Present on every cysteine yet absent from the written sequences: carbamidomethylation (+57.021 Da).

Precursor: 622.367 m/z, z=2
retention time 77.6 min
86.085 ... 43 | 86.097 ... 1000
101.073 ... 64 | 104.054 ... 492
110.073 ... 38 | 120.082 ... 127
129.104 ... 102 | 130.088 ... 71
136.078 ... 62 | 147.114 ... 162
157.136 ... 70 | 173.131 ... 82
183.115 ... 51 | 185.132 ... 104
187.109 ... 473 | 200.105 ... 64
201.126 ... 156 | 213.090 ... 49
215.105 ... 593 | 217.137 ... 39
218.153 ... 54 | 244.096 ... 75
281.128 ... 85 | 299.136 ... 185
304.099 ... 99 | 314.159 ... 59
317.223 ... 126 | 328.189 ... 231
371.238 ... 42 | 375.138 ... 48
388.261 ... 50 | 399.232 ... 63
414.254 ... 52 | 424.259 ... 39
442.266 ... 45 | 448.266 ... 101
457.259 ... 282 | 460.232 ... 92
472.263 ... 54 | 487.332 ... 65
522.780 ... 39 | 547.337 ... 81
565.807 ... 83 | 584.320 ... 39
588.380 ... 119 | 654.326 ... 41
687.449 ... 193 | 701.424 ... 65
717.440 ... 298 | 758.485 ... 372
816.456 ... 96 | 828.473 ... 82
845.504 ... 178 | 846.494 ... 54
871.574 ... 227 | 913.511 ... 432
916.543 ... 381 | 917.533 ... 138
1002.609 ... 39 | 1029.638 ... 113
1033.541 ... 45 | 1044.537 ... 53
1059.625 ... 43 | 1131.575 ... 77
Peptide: DVIAQGIVMAVK
ID confidence: near certain, 98%
Modifications: none
Calculated mass: 1242.7006 Da
Bond coverage: 9 of 11
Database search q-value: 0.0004
Measured neutral mass: 1242.719 Da
Residues whose order the peaks leave open: D1-V2, A10-V11
Assignments:
y1: 147.114
y3: 317.223
y4: 448.266
y5: 547.337
y7: 717.440
y8: 845.504
y9: 916.543
y10: 1029.638
b2: 215.105
b3: 328.189
b4: 399.232
b6: 584.320
y1-H2O: 129.104
y1-NH3: 130.088
y8-NH3: 828.473
a2: 187.109
internal IA-CO: 157.136
internal IA: 185.132
internal AQ: 200.105
L/I immonium: 86.097
Q immonium: 101.073
M immonium: 104.054

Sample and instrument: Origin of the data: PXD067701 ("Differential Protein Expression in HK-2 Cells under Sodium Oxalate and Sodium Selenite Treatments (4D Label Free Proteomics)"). Organism(s): Homo sapiens. Recorded for this sample: strain: HK-2; material: cells. Digestion of the proteins employed trypsin. Fragment spectra were generated by HCD and measured on Q Exactive.